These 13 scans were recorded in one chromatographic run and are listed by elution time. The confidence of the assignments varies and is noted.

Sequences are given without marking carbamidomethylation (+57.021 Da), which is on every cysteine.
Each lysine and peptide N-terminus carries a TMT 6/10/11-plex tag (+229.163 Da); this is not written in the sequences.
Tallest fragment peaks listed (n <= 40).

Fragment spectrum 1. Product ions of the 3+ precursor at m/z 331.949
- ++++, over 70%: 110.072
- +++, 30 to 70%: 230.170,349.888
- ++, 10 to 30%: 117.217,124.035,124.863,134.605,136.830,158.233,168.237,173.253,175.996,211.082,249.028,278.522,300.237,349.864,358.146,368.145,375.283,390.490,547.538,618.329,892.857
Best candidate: unassigned
Measured neutral mass: 992.825 Da

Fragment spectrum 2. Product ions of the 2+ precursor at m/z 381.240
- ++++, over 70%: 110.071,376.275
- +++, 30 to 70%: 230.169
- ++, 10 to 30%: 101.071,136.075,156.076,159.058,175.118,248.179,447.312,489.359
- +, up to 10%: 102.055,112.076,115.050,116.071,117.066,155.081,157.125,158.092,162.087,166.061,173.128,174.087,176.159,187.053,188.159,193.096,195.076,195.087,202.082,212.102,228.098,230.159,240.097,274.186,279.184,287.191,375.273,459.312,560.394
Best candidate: no peptide assigned
Measured neutral mass: 760.465 Da

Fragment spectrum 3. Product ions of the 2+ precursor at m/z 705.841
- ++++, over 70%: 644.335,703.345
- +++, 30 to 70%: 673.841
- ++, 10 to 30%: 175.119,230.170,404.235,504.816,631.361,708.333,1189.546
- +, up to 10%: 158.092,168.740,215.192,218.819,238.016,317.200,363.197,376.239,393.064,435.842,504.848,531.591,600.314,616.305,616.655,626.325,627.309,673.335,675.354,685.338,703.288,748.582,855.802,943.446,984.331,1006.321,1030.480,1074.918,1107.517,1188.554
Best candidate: SSPSDPM(ox)TTSR [toss-up]
Measured neutral mass: 1409.667 Da
Ions assigned:
- 644.34: y6-CH4SO
- 703.35: b5
- 673.84: prec-CH4SO++
- 404.24: b2
- 230.17: whole tag
- 708.33: y6
- 175.12: y1
- 317.20: b1
- 943.45: y9-CH4SO
- 363.20: y3
- 158.09: y1-NH3
- 685.34: b5-H2O
- 376.24: a2
- 675.35: a5
- 1030.48: y10-CH4SO

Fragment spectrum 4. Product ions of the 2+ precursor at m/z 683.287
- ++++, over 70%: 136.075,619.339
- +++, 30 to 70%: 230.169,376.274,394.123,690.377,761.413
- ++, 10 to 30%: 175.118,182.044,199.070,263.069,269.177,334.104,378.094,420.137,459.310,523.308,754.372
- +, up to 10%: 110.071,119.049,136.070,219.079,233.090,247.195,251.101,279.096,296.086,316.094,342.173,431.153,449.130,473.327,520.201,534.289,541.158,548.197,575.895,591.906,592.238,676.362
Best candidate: not identified
Measured neutral mass: 1364.559 Da

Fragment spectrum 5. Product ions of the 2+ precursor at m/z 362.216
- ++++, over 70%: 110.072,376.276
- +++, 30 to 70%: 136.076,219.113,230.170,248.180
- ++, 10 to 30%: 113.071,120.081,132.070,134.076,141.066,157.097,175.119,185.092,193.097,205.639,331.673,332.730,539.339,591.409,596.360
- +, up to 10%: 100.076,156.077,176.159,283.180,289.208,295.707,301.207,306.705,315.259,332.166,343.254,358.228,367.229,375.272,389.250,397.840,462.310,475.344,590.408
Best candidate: unassigned
Measured neutral mass: 722.417 Da

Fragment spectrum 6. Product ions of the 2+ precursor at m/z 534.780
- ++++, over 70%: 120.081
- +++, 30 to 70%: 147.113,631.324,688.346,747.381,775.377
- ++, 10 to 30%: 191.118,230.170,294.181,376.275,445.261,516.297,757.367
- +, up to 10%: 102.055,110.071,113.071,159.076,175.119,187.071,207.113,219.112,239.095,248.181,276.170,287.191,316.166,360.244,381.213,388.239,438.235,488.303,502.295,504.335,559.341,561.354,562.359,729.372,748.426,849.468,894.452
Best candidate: no peptide assigned
Measured neutral mass: 1067.545 Da

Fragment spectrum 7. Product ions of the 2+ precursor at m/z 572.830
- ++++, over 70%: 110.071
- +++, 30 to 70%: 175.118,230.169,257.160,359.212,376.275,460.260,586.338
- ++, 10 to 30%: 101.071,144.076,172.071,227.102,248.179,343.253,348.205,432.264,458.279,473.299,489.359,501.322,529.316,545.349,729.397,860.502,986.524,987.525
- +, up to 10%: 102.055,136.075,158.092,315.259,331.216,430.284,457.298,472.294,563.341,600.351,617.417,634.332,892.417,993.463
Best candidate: EIQEIQR [long shot] / ELQEIQR [long shot]
Mass alone cannot separate the I and L versions.
Measured neutral mass: 1143.645 Da
Ions assigned (top candidate):
- 230.17: whole tag
- 359.21: b1
- 175.12: y1
- 729.40: b4
- 101.07: Q immonium
- 472.29: b2
- 102.06: E immonium
- 600.35: b3
- 331.22: a1
- 158.09: y1-NH3

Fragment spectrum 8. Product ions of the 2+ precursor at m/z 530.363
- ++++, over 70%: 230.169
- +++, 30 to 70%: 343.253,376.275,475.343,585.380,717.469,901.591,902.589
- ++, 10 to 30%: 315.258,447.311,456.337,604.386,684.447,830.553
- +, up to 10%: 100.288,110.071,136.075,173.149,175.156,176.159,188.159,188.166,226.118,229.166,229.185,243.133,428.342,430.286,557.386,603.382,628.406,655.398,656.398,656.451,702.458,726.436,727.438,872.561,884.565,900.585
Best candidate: none found
Measured neutral mass: 1058.711 Da

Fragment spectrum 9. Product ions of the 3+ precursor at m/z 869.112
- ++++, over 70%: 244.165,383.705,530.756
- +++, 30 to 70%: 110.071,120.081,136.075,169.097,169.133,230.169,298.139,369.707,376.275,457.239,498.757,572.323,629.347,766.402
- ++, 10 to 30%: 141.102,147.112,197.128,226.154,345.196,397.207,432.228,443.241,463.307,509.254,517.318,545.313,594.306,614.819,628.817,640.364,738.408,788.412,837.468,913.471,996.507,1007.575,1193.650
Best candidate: no confident match
Measured neutral mass: 2604.314 Da

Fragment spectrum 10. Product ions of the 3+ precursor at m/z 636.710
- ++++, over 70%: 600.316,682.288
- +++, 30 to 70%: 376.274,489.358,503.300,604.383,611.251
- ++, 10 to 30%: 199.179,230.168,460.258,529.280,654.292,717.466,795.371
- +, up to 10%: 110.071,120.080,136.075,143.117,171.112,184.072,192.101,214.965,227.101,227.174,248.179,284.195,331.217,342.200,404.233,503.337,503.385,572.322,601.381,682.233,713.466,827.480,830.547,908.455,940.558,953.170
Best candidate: none found
Measured neutral mass: 1907.108 Da

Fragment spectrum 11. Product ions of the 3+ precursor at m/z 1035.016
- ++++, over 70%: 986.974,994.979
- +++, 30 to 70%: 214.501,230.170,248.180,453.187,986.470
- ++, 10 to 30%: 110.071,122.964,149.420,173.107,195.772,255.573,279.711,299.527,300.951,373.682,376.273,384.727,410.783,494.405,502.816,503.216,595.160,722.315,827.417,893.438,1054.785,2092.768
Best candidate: not identified
Measured neutral mass: 3102.026 Da

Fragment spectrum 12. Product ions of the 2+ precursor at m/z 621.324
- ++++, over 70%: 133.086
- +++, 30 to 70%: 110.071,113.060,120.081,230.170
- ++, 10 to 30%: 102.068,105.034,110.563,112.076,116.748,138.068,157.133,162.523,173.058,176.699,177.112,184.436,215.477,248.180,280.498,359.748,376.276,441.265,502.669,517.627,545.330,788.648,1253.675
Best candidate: no confident match
Measured neutral mass: 1240.633 Da

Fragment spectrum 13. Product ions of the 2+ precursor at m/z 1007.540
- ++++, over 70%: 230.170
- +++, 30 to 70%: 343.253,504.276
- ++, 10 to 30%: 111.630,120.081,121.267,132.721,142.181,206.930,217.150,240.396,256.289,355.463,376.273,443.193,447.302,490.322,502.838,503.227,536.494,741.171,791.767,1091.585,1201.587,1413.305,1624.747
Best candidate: unassigned
Measured neutral mass: 2013.065 Da

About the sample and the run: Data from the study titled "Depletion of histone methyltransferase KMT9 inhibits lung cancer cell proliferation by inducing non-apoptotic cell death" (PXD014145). Sample organism: Homo sapiens. Cells lysed in RapiGest/HEPES, reduced (DTT), alkylated (iodoacetamide), two-step trypsin digestion, iST desalting, TMT-10plex labelling, high-pH reversed-phase fractionation; nanoLC C18 on Q Exactive Plus, DDA top-10. The sample: strain: A549; material: cells; time: 3 days after transfection; medium: DMEM with 10% fetal calf serum; mixed conditions: siControl and siKMT9alpha knock-down, 4 replicates each. The digest was prepared with trypsin. The method of fragmentation was HCD.